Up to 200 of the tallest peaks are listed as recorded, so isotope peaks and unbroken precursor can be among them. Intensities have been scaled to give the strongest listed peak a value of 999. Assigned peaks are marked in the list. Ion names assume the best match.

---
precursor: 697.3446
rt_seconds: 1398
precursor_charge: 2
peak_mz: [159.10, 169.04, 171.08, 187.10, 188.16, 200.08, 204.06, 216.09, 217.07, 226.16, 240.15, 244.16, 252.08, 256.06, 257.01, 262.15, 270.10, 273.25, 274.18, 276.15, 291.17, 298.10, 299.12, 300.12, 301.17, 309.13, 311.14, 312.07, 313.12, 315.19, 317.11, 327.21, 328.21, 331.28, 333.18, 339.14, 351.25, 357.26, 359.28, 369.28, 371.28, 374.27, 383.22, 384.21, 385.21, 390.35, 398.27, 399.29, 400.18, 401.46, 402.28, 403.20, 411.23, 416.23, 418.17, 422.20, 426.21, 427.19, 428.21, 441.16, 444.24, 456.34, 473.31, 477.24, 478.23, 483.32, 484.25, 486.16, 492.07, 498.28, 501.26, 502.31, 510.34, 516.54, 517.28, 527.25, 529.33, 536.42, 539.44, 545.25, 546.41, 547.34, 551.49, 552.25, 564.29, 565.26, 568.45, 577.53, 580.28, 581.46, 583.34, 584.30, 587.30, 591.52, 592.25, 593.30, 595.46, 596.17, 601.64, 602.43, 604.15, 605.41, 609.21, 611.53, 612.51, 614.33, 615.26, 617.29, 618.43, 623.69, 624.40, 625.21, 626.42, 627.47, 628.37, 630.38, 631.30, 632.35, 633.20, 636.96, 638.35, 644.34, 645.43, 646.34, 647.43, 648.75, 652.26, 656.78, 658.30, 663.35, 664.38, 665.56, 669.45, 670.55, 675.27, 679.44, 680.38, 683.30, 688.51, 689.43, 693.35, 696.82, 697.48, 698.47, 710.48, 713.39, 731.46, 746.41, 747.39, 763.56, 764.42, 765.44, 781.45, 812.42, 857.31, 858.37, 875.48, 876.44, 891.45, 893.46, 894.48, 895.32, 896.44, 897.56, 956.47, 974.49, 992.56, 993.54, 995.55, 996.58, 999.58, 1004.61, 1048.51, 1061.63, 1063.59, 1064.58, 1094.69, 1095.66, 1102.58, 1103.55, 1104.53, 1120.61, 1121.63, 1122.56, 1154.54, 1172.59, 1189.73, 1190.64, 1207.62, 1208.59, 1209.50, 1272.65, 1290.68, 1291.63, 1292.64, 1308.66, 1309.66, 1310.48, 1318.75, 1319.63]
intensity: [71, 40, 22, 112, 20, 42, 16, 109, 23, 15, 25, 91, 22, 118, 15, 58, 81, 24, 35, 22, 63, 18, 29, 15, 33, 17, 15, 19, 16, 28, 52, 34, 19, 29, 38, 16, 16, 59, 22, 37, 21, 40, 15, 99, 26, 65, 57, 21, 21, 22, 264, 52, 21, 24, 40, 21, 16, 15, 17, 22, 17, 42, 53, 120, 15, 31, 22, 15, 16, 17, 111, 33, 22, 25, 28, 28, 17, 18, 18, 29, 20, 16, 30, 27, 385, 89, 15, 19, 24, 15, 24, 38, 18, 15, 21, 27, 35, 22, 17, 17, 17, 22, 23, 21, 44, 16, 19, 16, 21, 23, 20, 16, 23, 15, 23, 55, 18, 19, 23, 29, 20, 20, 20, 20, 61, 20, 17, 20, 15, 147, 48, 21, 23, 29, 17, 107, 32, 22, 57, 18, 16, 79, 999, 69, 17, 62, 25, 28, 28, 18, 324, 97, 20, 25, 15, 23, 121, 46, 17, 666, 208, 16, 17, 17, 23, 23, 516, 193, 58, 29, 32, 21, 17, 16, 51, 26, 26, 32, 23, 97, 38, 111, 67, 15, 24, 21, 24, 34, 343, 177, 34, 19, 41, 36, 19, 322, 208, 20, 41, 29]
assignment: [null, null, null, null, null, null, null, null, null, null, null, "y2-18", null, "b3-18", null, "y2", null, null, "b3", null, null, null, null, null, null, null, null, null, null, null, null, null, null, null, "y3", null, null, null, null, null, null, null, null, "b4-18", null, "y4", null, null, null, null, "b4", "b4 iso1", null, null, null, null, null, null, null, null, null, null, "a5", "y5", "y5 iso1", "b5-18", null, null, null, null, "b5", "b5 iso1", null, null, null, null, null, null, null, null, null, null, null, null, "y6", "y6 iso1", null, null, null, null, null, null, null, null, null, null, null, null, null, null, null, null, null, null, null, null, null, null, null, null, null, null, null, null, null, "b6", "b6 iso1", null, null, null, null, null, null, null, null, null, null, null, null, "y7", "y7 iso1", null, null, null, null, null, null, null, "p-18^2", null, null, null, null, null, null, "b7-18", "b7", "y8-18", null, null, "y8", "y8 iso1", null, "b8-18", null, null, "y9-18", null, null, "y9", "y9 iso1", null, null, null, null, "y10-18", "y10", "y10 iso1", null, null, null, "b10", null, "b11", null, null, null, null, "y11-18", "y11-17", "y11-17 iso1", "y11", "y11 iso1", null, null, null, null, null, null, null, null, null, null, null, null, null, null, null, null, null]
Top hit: ATTQVETVSSGADK
P(correct): 0.99
Formula: C56H96N16O25
Intensity explained: 43%
Bond coverage: 10 of 13
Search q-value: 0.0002
Order not fixed by the main ion series: A1-T3, D13-K14

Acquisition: Experimental condition: organism: enrichment culture (Acetobacterium wieringae and Comamonas sp.); material: cells; medium: H2/bicarbonate minimal medium; treatment: no isoprene; time: 10 days. The proteins were cleaved with trypsin. Measured on Orbitrap Fusion Lumos (HCD). Fragment tolerance: 0.5 m/z.